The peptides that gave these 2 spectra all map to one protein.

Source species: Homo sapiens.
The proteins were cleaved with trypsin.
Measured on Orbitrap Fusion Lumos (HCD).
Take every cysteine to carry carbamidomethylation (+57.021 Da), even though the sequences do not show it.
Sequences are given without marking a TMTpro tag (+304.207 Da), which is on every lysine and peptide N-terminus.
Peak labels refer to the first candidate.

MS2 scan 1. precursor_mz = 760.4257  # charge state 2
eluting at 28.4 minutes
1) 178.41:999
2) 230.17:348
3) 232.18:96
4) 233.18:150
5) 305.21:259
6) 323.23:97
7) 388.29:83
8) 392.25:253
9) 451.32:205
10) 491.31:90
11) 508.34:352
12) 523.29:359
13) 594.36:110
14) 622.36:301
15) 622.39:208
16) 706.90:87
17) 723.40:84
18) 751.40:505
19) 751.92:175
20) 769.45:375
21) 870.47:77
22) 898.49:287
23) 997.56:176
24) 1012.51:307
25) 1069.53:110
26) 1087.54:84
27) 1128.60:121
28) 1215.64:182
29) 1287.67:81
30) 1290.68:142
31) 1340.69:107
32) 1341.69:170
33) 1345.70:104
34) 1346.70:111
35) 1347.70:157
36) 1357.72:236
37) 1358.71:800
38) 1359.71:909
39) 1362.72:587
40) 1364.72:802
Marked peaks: [(451.32, "y_1 +K"), (508.34, "y_2 +G"), (622.39, "y_3 +N"), (769.45, "y_4 +F"), (898.49, "y_5 +E"), (997.56, "y_6 +V"), (1128.60, "y_7 +M"), (392.25, "b_1 +S"), (523.29, "b_2 +M"), (622.36, "b_3 +V"), (751.40, "b_4 +E"), (1012.51, "b_6 +FN"), (1069.53, "b_7 +G"), (594.36, "a_3"), (723.40, "a_4"), (751.92, "precursor-NH3^2"), (305.21, "cleaved tag")]
Likeliest peptide: SMVEFNGK
Probability: 99%
Not ruled out: -

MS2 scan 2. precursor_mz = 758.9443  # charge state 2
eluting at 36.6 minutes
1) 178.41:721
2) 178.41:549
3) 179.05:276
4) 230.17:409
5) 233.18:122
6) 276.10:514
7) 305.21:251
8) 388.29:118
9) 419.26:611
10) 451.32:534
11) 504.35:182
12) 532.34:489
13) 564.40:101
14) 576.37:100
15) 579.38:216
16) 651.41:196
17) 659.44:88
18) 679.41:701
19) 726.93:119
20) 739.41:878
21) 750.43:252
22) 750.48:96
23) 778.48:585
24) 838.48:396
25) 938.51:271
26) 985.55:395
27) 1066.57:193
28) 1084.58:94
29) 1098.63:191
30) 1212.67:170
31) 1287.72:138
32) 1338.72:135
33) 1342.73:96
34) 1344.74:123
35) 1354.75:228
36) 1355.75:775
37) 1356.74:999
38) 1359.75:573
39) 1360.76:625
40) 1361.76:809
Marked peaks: [(451.32, "y_1 +K"), (579.38, "y_2 +Q"), (739.41, "y_3 +C"), (838.48, "y_4 +V"), (985.55, "y_5 +F"), (1098.63, "y_6 +L"), (419.26, "b_1 +N"), (532.34, "b_2 +L"), (679.41, "b_3 +F"), (778.48, "b_4 +V"), (938.51, "b_5 +C"), (1066.57, "b_6 +Q"), (504.35, "a_2"), (651.41, "a_3"), (750.48, "a_4"), (750.43, "precursor-NH3^2"), (305.21, "cleaved tag")]
Likeliest peptide: NLFVCQK
Probability: 99%
Not ruled out: -

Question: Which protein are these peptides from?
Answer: DNA damage-binding protein 1 (DDB1, Q16531).

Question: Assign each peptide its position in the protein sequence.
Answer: SMVEFNGK (872-879), NLFVCQK (973-979).

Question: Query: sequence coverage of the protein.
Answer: In residues: 15 of 1140, or 1%.